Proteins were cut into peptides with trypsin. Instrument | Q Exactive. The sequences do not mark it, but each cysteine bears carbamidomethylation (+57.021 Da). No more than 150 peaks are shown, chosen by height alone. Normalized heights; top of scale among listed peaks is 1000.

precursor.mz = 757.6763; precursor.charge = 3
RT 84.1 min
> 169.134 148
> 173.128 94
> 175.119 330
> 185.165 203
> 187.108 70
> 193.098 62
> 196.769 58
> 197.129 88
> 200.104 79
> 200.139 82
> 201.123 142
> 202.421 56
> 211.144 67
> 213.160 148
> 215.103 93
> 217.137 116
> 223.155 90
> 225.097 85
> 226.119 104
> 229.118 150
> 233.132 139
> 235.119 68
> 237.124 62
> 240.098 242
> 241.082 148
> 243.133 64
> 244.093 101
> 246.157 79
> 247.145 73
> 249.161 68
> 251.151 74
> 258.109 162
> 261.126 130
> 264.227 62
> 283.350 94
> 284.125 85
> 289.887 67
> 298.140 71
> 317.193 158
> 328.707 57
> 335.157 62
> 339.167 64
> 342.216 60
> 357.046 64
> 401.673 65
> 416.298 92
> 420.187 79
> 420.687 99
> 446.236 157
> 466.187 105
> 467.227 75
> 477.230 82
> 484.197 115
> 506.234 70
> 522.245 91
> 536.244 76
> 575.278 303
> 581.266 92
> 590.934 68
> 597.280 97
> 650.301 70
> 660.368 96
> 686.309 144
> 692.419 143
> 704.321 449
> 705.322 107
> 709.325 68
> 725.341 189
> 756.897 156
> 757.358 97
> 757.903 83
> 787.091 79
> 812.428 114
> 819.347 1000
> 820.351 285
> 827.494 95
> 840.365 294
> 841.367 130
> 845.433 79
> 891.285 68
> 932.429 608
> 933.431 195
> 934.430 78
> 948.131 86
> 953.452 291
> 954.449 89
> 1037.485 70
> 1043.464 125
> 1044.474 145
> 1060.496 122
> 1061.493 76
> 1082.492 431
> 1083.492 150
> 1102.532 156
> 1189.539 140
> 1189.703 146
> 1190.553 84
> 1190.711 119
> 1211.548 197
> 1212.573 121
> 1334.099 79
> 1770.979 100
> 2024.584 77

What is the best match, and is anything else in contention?
MQSHIQDLEEQLDEEEAAR
Confidence: firm, 99%

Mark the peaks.
175.119 y1, 201.123 internal-DL-CO, 223.155 internal-HI-CO, 225.097 internal-SH, 229.118 internal-DL, 240.098 internal-EQ-H2O, 243.133 internal-LE, 244.093 internal-QD, 246.157 y2, 251.151 internal-HI, 258.109 internal-EQ, 317.193 y3, 420.687 b7²⁺, 446.236 y4, 466.187 b4-H2O, 477.230 b8²⁺, 484.197 b4, 575.278 y5, 597.280 b5, 686.309 y6-H2O, 704.321 y6, 705.322 y6 isotope, 725.341 b6, 819.347 y7, 820.351 y7 isotope, 840.365 b7, 841.367 b7 isotope, 932.429 y8, 933.431 y8 isotope, 934.430 y8 2nd isotope, 953.452 b8, 954.449 b8 isotope, 1043.464 y9-NH3, 1044.474 y9-NH3 isotope, 1060.496 y9, 1061.493 y9 isotope, 1082.492 b9, 1083.492 b9 isotope, 1189.539 y10, 1211.548 b10